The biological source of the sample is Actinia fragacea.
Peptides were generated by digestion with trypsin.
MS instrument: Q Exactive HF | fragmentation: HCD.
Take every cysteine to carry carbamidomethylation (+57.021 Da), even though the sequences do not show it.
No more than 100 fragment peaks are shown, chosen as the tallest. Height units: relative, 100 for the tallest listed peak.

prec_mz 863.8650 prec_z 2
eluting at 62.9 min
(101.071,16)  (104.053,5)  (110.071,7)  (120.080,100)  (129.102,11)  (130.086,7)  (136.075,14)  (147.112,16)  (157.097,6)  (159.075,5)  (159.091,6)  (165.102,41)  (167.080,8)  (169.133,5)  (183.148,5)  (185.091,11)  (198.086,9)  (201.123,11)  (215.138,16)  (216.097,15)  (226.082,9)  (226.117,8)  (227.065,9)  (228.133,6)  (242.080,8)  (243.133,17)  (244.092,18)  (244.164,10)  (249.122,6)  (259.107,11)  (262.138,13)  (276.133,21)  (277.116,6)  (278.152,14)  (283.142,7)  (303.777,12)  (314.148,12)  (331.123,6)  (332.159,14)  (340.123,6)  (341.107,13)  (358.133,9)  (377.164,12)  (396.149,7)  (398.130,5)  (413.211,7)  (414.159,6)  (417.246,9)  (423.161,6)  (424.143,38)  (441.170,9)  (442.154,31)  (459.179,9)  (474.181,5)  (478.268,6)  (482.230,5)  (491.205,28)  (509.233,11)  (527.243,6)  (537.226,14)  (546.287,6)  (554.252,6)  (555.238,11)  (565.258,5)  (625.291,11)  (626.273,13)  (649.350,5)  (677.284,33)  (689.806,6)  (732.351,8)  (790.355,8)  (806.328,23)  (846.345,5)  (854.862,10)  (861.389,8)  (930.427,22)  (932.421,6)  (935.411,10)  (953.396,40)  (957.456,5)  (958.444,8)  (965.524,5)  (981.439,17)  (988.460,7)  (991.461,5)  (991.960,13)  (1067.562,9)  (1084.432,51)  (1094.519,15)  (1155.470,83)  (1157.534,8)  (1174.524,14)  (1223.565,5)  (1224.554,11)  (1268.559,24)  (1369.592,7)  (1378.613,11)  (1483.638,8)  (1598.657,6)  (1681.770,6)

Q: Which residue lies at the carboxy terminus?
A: Lysine [K].

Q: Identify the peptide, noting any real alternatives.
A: QDNTLAMFEWNDDK
Match probability: 99%

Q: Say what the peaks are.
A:
101.071 a1
104.053 immonium M
120.080 immonium F
129.102 y1-H2O
130.086 y1-NH3
147.112 y1
159.091 immonium W
215.138 int(TL)
216.097 a2
226.082 b2-H2O
227.065 b2-NH3
244.092 b2
249.122 int(FE-CO)
259.107 int(FE-H2O)
262.138 y2
277.116 int(FE)
331.123 int(DNT)
340.123 b3-H2O
341.107 b3-NH3
358.133 b3
377.164 y3
441.170 b4-H2O
442.154 b4-NH3
459.179 b4
474.181 y4-NH3
491.205 y4
554.252 b5-H2O
555.238 b5-NH3
625.291 b6-H2O
626.273 b6-NH3
677.284 y5
806.328 y6
854.862 precursor-H2O++
953.396 y7
1084.432 y8
1155.470 y9
1268.559 y10
1369.592 y11
1483.638 y12
1598.657 y13

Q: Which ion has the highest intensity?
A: For m/z 120.080, the assignment is immonium F: the immonium ion of phenylalanine.

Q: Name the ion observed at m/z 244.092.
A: At m/z 244.092: b2, corresponding to the first 2 residues (QD), charge 1+.

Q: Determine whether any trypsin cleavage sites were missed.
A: Count: 0.

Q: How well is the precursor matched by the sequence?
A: The deviation from the calculated m/z of 863.8725 is -8.7 ppm.